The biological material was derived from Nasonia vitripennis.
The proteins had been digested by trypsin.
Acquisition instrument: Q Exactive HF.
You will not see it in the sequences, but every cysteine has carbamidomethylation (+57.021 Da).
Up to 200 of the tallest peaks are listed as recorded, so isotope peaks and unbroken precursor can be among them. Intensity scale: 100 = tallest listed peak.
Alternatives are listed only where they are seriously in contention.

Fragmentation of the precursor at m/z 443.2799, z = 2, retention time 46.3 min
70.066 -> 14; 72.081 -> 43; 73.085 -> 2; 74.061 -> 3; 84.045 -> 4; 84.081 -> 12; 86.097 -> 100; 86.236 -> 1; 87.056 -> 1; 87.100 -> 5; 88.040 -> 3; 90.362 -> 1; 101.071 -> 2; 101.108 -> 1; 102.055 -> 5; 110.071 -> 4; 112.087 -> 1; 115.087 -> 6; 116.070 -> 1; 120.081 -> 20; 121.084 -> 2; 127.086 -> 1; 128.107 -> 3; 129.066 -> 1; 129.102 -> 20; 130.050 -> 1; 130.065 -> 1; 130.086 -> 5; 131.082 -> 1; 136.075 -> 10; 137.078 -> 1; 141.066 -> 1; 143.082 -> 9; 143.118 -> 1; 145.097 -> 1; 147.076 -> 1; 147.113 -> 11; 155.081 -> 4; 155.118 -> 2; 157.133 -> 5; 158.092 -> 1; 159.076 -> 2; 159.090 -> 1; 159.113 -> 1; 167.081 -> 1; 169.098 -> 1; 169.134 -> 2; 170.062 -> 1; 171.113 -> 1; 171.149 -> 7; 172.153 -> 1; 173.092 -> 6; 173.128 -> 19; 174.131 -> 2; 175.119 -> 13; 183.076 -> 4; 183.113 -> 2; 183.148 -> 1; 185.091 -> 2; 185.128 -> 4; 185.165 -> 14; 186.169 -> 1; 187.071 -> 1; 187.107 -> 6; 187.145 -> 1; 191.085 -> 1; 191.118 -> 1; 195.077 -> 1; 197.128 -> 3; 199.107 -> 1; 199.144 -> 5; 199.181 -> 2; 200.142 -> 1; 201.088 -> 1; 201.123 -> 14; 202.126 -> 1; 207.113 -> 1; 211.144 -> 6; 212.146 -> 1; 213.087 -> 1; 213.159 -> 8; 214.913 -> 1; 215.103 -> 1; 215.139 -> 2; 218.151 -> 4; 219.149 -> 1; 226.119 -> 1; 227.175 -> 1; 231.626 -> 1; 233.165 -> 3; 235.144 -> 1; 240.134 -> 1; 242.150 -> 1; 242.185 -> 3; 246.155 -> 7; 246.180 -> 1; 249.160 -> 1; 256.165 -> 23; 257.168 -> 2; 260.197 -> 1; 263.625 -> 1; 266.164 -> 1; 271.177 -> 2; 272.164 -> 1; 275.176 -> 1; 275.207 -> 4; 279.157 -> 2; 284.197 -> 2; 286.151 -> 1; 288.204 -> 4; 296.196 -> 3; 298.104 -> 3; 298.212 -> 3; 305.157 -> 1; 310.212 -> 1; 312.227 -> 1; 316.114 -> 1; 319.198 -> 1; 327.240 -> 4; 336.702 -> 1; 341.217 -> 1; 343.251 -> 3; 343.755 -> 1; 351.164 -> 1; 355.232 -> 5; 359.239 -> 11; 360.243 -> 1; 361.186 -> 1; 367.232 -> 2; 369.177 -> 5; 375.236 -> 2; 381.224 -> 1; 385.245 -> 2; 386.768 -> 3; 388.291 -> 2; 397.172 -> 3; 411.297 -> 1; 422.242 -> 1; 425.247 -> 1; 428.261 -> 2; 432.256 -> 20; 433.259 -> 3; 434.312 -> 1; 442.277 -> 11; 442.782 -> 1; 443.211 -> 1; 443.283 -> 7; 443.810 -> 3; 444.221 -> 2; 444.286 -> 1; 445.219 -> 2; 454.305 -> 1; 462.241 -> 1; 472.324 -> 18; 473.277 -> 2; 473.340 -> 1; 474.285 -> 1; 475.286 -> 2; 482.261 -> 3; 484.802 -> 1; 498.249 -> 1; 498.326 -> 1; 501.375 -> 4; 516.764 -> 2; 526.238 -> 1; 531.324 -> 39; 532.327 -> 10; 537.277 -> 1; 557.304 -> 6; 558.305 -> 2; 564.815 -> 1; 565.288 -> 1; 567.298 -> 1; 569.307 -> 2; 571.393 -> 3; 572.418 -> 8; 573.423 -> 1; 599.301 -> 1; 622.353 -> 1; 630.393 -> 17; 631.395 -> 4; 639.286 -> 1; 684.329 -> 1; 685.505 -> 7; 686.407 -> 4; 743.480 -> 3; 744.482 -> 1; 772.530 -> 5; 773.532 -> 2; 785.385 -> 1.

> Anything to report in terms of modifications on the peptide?
No, nothing to report.

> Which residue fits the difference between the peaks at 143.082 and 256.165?
The spacing comes out at 113.083. That corresponds to leucine or isoleucine (L/I), residue mass 113.084.

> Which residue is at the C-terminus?
Arginine [R].

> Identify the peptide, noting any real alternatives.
{"AALVVGSLR": "99%"}

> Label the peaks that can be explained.
y1 = 175.119, y2 = 288.204, y3 = 375.236, y4 = 432.256, y5 = 531.324, y5++ = 266.164, y6 = 630.393, y7 = 743.480, b2 = 143.082, b3 = 256.165, b4 = 355.232, b5 = 454.305, y1-NH3 = 158.092, y2-NH3 = 271.177, a2 = 115.087, a4 = 327.240, int. AL-CO = 157.133, int. VV-CO = 171.149, int. SL-CO = 173.128, int. SL-H2O = 183.113, int. AL = 185.128, int. LV-CO = 185.165, int. VV = 199.144, int. SL = 201.123, int. LV = 213.159, int. ALV = 284.197, int. LVV = 312.227, immonium V = 72.081, immonium L/I = 86.097, immonium R-NH3 = 112.087, immonium V iso1 = 73.085, immonium L/I iso1 = 87.100, int. VV-CO iso1 = 172.153, int. SL-CO iso1 = 174.131, int. LV-CO iso1 = 186.169, int. SL iso1 = 202.126, b3 iso1 = 257.168, y4 iso1 = 433.259, y5 iso1 = 532.327, y6 iso1 = 631.395, y7 iso1 = 744.482

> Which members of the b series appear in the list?
b2, b3, b4 and b5.

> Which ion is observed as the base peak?
m/z 86.097 = immonium L/I; the immonium ion of leucine or isoleucine.

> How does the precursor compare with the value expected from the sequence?
theoretical_mz=443.2795; error=+1.0 ppm.

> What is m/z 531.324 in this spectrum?
m/z 531.324 is due to y5, that is, the last 5 residues (VGSLR), charge 1+.